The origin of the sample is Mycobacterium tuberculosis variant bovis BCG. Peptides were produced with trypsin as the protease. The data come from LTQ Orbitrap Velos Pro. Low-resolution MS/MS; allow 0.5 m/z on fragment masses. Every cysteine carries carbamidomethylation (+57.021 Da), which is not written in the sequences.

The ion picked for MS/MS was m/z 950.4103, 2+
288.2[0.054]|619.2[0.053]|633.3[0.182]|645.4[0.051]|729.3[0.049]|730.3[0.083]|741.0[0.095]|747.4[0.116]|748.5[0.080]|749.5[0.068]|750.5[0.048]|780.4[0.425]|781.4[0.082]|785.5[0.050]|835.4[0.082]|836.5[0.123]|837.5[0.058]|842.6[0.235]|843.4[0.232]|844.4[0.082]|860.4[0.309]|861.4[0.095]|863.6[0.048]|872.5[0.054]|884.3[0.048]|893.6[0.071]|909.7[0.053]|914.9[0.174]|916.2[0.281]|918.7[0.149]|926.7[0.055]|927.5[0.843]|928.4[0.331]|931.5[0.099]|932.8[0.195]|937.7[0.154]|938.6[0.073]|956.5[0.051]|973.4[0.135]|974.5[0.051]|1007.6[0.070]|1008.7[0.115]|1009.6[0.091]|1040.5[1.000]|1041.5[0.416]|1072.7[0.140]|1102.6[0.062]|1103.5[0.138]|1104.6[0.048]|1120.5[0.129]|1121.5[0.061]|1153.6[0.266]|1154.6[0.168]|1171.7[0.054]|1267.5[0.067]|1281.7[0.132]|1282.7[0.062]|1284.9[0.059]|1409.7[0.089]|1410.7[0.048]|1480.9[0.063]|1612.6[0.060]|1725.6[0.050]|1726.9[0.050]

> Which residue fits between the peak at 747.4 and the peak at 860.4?
Subtraction gives 113.0, which matches the residue mass of leucine or isoleucine (L/I) (113.1).

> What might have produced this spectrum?
NTDCQQILFM(ox)DDDIR 99%

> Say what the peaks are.
  288.2 y2
  619.2 b5
  633.3 y5
  729.3 b6-H2O
  730.3 b6-NH3
  747.4 b6
  780.4 y6
  781.4 y6 M+1
  785.5 y12^2
  860.4 b7
  861.4 b7 M+1
  893.6 y14^2
  927.5 y7
  928.4 y7 M+1
  956.5 b8-NH3
  973.4 b8
  974.5 b8 M+1
  1040.5 y8
  1041.5 y8 M+1
  1102.6 b9-H2O
  1103.5 b9-NH3
  1104.6 b9-NH3 M+1
  1120.5 b9
  1121.5 b9 M+1
  1153.6 y9
  1154.6 y9 M+1
  1267.5 b10
  1281.7 y10
  1282.7 y10 M+1
  1409.7 y11
  1410.7 y11 M+1
  1612.6 b13
  1725.6 b14

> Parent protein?
Galactofuranosyltransferase GlfT2 (glfT2, O53585), residues 246 to 260.

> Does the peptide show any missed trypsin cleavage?
Zero.

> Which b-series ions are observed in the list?
b5, b6, b7, b8, b9, b10, b13 and b14.

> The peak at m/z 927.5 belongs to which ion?
The ion observed at m/z 927.5 is y7. It represents the last 7 residues (FMDDDIR), charge 1+.